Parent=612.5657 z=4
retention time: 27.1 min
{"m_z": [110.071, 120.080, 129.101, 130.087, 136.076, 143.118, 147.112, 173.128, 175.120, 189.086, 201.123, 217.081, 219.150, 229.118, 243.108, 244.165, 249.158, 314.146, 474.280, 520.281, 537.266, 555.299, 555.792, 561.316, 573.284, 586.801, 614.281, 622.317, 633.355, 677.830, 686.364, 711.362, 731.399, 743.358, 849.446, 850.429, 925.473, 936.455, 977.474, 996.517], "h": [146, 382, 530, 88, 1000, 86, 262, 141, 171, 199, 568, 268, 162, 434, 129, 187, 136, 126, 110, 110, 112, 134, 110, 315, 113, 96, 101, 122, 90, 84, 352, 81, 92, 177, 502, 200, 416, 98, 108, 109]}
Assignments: {"147.112": "y1 +K", "474.280": "y4 +GNR", "561.316": "y5 +S", "936.455": "y8 +M(+15.99)DI", "537.266": "y9^2+ +H", "586.801": "y10^2+ +V", "622.317": "y11^2+ +A", "743.358": "y13^2+ +NQ", "217.081": "b2 +SE", "573.284": "b5 +LKD", "686.364": "b6 +L", "849.446": "b7 +Y", "129.101": "y1-H2O", "130.087": "y1-NH3", "677.830": "y12-NH3^2+", "711.362": "y13-CH4SO^2+", "189.086": "a2", "173.128": "internal-IS-CO", "201.123": "internal-IS", "229.118": "internal-DL", "243.108": "internal-NQ", "314.146": "internal-NQA", "110.071": "H immonium", "136.076": "Y immonium"}
Candidate peptides: {"SELKDLYINQAVHM(+15.99)DISGNRK": "99%"}
PTMs: oxidation on M14
Calculated mass: 2446.2275 Da
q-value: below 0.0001
Neutral mass: 2446.234 Da

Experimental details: Taxon: Arabidopsis thaliana. The study asks how heat stress changes the nuclear proteome of Arabidopsis seedlings. Nuclei were isolated from 15-day-old Col-0 seedlings at 22 °C, after 37 °C for 4 h or 24 h, and after 24 h recovery at 22 °C, with three biological replicates each, and analysed by label-free quantification. Conditions of this sample: strain: Col-0; material: seedling nuclei; time: 15-day-old seedlings; medium: MS medium with 1% sucrose; extract: nuclear protein extract. For digestion, trypsin was used. The measurements were made on Q Exactive Plus.